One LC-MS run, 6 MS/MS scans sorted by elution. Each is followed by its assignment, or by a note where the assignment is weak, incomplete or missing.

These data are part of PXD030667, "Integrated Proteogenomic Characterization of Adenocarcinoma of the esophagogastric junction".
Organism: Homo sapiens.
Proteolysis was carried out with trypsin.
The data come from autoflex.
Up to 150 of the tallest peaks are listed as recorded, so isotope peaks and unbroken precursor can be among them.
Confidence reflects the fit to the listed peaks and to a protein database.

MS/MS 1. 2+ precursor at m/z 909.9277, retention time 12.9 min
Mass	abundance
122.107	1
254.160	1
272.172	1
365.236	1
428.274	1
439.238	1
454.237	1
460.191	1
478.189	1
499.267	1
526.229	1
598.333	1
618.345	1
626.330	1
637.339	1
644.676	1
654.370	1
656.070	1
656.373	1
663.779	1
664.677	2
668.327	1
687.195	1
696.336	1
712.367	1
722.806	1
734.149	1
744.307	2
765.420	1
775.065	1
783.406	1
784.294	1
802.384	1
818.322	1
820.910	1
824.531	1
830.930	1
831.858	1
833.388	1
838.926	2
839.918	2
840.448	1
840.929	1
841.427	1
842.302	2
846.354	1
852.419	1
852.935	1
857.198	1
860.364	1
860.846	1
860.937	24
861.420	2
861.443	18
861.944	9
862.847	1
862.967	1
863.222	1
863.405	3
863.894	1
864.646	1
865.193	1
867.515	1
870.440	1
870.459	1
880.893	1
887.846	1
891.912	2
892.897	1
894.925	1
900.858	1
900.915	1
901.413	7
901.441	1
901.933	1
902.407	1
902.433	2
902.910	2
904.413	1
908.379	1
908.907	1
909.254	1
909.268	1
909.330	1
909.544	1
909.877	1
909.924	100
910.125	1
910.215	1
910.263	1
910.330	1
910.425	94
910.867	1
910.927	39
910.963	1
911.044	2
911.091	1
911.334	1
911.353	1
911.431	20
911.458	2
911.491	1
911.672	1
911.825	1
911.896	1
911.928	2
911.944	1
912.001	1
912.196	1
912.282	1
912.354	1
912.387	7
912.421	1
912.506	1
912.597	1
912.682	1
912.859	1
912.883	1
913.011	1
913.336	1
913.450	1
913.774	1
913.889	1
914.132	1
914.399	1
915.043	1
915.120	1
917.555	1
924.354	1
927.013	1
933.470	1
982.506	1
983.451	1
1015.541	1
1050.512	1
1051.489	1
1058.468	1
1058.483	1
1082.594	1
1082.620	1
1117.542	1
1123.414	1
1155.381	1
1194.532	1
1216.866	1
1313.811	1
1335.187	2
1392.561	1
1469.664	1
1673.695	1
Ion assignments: 272.172 y2 +PR, 428.274 y3 +R, 654.370 y5 +PE, 254.160 b2 +RP, 454.237 b4 +AE, 626.330 b6 +AT, 637.339 y5-17, 904.413 y7-18, 696.336 b7-17, 598.333 a6, 860.937 precursor-98^2+, 900.915 precursor-18^2+, 901.413 precursor-17^2+, 909.924 precursor^2+, 861.443 precursor-98^2+ iso1, 861.944 precursor-98^2+ iso2
Match: RPAEATSSPTS[Phospho]PERPR
Match probability: 45%
Could also be: RPAEATSS[Phospho]PTSPERPR [35%]; RPAEATSSPT[Phospho]SPERPR [5%]

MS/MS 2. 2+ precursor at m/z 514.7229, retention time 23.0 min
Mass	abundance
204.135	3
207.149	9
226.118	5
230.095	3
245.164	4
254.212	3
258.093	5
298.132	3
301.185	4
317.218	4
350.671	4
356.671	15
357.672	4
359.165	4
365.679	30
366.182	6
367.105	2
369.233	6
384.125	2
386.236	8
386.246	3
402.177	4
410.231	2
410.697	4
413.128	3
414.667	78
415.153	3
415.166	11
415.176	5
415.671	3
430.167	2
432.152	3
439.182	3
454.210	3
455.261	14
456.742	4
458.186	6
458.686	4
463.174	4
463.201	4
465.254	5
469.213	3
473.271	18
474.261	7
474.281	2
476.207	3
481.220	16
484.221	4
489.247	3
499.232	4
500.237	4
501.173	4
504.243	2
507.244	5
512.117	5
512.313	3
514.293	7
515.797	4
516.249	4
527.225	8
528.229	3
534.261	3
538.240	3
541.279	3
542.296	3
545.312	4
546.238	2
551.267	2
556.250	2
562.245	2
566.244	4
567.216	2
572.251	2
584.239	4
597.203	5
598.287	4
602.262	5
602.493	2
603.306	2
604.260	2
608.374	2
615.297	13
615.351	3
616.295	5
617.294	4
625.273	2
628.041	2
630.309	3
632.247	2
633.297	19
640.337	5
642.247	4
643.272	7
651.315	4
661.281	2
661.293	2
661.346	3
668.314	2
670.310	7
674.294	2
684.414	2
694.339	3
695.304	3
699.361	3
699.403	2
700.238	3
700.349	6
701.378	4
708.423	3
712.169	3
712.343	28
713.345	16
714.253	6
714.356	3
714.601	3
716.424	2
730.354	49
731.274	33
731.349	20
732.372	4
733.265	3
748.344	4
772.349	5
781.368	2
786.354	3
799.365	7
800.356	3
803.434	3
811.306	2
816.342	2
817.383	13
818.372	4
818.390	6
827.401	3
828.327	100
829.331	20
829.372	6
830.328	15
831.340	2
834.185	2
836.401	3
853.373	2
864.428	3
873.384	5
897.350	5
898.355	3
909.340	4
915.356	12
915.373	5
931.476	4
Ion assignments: 204.135 y2 +GK, 317.218 y3 +I, 484.221 y4 +S[Phospho], 731.274 y6 +C[Carbamidomethyl]S, 828.327 y7 +P, 414.667 y7^2+, 915.356 y8 +S, 458.186 y8^2+, 386.236 y4-98, 473.271 y5-98, 633.297 y6-98, 714.253 y6-17, 730.354 y7-98, 811.306 y7-17, 365.679 y7-98^2+, 817.383 y8-98, 897.350 y8-18, 527.225 b5-18, 432.152 internal-SPC[Carbamidomethyl]S, 512.117 internal-PC[Carbamidomethyl]SS[Phospho], 366.182 y7-98^2+ iso1, 415.166 y7^2+ iso1, 415.671 y7^2+ iso2, 458.686 y8^2+ iso1, 528.229 b5-18 iso1, 818.390 y8-98 iso1, 829.331 y7 iso1, 830.328 y7 iso2, 898.355 y8-18 iso1
Match: LSPC[Carbamidomethyl]SS[Phospho]IGK
Match probability: 90%
Could also be: LSPC[Carbamidomethyl]S[Phospho]SIGK [10%]
Theoretical neutral mass: 1027.4409 Da
Explained intensity: 48%
Cleavages seen: 6 of 8

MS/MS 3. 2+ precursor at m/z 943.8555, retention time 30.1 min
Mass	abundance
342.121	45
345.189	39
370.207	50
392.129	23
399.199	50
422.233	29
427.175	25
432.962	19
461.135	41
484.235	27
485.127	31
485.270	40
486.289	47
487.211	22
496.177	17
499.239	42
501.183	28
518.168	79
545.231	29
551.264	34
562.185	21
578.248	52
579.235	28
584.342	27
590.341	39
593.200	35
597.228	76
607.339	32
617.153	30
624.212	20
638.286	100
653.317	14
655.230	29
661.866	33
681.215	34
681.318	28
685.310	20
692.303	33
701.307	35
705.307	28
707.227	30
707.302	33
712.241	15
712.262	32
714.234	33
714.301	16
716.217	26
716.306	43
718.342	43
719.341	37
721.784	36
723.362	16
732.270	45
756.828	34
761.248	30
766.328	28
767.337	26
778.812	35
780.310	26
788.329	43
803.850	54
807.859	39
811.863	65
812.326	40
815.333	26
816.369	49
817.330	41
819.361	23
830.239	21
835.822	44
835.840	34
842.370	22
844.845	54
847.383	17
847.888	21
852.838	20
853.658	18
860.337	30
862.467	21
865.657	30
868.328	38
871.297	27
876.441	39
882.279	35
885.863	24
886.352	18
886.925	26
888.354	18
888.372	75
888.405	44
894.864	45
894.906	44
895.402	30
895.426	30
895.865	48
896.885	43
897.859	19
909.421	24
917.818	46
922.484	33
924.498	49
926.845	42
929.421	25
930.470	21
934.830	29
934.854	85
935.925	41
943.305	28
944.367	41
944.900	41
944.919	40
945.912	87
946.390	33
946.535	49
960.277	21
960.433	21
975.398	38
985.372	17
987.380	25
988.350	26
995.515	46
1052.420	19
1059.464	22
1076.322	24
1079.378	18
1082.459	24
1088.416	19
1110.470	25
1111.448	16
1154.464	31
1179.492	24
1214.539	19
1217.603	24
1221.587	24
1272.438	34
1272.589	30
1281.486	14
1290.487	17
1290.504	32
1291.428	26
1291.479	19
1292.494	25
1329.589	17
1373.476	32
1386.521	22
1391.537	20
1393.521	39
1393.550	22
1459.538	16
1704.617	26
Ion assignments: 987.380 y8, 1088.416 y9 +T, 1290.504 y11 +DS, 1391.537 y12 +T, 496.177 b4, 597.228 b5 +T, 712.262 b6 +D, 579.235 y10-18^2+, 844.845 y15-17^2+, 701.307 b7-98, 894.864 precursor-98^2+, 934.854 precursor-18^2+
Match: T[Phospho]NSLTDSTC[Carbamidomethyl]DDSSEFK
Match probability: 45%
Could also be: TNS[Phospho]LTDSTC[Carbamidomethyl]DDSSEFK [25%]; TNSLT[Phospho]DSTC[Carbamidomethyl]DDSSEFK [15%]

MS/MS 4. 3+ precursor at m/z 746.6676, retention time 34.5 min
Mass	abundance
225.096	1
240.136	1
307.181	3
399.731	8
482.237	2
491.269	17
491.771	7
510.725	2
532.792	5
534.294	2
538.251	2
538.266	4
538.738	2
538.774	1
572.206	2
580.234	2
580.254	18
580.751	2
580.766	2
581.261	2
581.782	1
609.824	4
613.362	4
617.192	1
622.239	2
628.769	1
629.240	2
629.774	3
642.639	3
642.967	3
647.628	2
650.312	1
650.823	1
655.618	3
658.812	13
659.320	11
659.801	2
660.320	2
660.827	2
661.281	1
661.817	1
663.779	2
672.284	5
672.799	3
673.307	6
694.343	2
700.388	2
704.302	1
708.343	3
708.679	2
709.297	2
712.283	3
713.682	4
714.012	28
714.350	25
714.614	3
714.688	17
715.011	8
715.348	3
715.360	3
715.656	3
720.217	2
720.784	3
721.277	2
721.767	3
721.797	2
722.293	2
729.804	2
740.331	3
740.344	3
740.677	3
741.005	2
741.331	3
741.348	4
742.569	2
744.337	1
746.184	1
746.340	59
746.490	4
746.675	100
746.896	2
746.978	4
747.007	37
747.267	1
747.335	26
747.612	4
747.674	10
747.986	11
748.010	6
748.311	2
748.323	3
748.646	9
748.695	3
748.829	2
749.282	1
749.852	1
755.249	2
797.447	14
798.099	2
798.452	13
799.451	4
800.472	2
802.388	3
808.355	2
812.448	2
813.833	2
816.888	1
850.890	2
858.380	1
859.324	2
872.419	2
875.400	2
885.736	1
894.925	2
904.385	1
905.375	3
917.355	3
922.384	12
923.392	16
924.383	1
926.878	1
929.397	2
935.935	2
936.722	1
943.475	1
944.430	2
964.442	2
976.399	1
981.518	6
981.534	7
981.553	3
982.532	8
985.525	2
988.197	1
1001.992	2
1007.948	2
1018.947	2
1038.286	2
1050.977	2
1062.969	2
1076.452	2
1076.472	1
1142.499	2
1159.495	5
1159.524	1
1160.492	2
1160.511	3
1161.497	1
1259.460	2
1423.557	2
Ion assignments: 613.362 y5, 307.181 y5^2+, 700.388 y6 +S, 797.447 y7 +P, 981.534 y9 +PS, 491.269 y9^2+, 581.782 y10^2+ +T[Phospho], 658.812 y12^2+ +PG, 850.890 y16^2+, 538.266 b5, 922.384 b9, 1076.472 b11 +PG, 538.738 b11^2+, 629.240 b12^2+ +T[Phospho], 532.792 y10-98^2+, 609.824 y12-98^2+, 894.925 y18-98^2+, 904.385 b9-18, 1159.495 b12-98, 580.254 b12-98^2+, 628.769 b13-98^2+, 1423.557 b14-18, 672.284 b14-98^2+, 712.283 b14-18^2+, 917.355 b18-18^2+, 714.012 precursor-98^3+, 746.675 precursor^3+, 491.771 y9^2+ iso1, 580.751 b12-98^2+ iso1, 659.320 y12^2+ iso1, 714.350 precursor-98^3+ iso1, 714.688 precursor-98^3+ iso2, 747.007 precursor^3+ iso1, 747.335 precursor^3+ iso2, 747.674 precursor^3+ iso3, 798.452 y7 iso1, 799.451 y7 iso2, 982.532 y9 iso1, 1160.492 b12-98 iso1, 1161.497 b12-98 iso2
Match: TLHADPGDDPGT[Phospho]PSPSPEVIR
Match probability: 90%
Could also be: none close
Theoretical neutral mass: 2237.0002 Da
Explained intensity: 55%
Cleavages seen: 7 of 20

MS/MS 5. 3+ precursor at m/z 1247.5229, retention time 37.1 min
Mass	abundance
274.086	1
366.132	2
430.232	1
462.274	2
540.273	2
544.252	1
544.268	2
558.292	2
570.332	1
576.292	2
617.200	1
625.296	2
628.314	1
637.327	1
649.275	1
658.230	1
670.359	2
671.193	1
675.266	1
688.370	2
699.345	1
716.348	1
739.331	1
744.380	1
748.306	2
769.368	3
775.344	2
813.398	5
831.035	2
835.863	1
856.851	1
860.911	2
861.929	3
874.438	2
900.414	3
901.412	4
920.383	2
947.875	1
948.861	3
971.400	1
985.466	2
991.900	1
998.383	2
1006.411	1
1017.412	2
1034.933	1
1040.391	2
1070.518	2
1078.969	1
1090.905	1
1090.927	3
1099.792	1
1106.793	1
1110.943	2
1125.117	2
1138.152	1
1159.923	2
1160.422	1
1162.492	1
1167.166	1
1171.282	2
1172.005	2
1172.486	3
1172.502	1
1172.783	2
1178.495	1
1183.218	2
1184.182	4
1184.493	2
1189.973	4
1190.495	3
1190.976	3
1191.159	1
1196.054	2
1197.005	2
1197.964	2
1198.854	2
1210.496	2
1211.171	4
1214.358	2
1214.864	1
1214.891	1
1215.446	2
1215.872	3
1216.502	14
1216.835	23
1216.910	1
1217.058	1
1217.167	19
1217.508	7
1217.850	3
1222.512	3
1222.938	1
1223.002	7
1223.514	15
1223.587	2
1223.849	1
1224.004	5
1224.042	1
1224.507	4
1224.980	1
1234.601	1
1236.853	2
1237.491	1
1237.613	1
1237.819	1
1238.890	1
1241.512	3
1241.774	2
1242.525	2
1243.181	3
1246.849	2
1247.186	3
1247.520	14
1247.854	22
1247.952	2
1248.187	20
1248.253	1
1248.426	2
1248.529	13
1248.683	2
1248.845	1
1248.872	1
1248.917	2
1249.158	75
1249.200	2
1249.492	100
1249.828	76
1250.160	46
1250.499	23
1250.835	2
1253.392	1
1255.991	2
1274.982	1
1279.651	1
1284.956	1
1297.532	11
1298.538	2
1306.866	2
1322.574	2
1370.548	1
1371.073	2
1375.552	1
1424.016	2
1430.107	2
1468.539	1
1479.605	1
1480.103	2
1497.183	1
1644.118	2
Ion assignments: 576.292 y5, 947.875 y16^2+, 998.383 y17^2+ +T, 1090.927 y19^2+ +GQ, 1189.973 y21^2+ +PT, 430.232 b4, 558.292 b6 +GA, 716.348 b8 +SA, 874.438 b10 +AS, 625.296 y11-18^2+, 540.273 b6-18, 699.345 b8-17, 769.368 b9-18, 985.466 b11-17, 1214.891 precursor-98^3+, 1241.512 precursor-18^3+, 1247.520 precursor^3+, 1247.854 precursor^3+ iso1, 1248.187 precursor^3+ iso2, 1248.529 precursor^3+ iso3
Match: NITTGASAASQTQMPTGQTGNC[Carbamidomethyl]ES[Phospho]PLGS[Phospho]KEDLNSK
Match probability: 30%
Could also be: NITTGASAASQTQMPTGQTGNC[Carbamidomethyl]ES[Phospho]PLGSKEDLNS[Phospho]K [10%]; NITTGASAASQTQMPTGQTGNC[Carbamidomethyl]ESPLGS[Phospho]KEDLNS[Phospho]K [10%]

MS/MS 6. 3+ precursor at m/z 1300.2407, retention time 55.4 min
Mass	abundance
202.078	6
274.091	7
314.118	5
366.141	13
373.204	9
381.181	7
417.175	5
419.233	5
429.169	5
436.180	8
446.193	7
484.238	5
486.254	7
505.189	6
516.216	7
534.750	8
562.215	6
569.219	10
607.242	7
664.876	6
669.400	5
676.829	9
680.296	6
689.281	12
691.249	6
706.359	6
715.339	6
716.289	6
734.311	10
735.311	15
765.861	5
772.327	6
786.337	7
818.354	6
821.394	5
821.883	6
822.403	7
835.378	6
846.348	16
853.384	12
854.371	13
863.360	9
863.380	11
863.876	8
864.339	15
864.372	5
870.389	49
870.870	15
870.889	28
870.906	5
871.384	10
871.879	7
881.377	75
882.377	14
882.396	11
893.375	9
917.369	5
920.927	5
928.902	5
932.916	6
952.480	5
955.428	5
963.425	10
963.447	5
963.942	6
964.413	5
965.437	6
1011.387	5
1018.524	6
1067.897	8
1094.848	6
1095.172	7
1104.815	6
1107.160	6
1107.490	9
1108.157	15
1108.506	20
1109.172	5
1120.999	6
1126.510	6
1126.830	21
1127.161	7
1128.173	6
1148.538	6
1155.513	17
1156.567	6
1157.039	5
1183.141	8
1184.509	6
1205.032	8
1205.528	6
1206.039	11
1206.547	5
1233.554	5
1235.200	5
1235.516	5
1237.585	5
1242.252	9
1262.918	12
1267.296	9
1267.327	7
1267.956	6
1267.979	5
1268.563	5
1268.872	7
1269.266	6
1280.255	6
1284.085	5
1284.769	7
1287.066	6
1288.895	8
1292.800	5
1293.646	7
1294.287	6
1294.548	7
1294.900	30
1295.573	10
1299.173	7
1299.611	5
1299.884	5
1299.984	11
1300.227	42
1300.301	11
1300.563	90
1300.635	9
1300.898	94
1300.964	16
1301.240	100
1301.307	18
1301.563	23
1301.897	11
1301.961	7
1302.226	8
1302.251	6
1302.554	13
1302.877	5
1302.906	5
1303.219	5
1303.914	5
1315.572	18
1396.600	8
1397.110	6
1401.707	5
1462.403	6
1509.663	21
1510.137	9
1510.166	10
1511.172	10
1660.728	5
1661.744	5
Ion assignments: 373.204 y3 +PEK, 534.750 y9^2+, 1295.573 y11 +QV, 786.337 y13^2+ +M[Oxidation]E, 870.389 y15^2+ +PA, 963.425 y16^2+ +W, 1120.999 y19^2+ +DTV, 1205.032 y21^2+ +PA, 1396.600 y24^2+ +YGY, 1509.663 y26^2+ +PE, 202.078 b2 +SN, 436.180 b4 +FS, 734.311 b8, 881.377 b9 +F, 964.413 y8-17, 821.394 y15-98^2+, 1237.585 y22-98^2+, 562.215 b6-18, 716.289 b8-18, 863.360 b9-18, 864.339 b9-17, 853.384 a9, 1294.548 precursor-17^3+, 1300.227 precursor^3+, 484.238 internal-PADTV, 870.889 y15^2+ iso1, 871.384 y15^2+ iso2, 871.879 y15^2+ iso3, 882.377 b9 iso1, 1205.528 y21^2+ iso1, 1206.039 y21^2+ iso2, 1206.547 y21^2+ iso3, 1300.563 precursor^3+ iso1, 1300.898 precursor^3+ iso2, 1301.240 precursor^3+ iso3, 1397.110 y24^2+ iso1, 1510.166 y26^2+ iso1
Match: SNFSSGPGFPEYGYPADTVWPAM[Oxidation]EQVSSRPTS[Phospho]PEK
Match probability: 65%
Could also be: SNFSSGPGFPEYGYPADTVWPAM[Oxidation]EQVSS[Phospho]RPTSPEK [10%]; SNFSSGPGFPEYGYPADTVWPAM[Oxidation]EQVSSRPT[Phospho]SPEK [5%]; SNFSSGPGFPEYGYPADTVWPAM[Oxidation]EQVS[Phospho]SRPTSPEK [5%]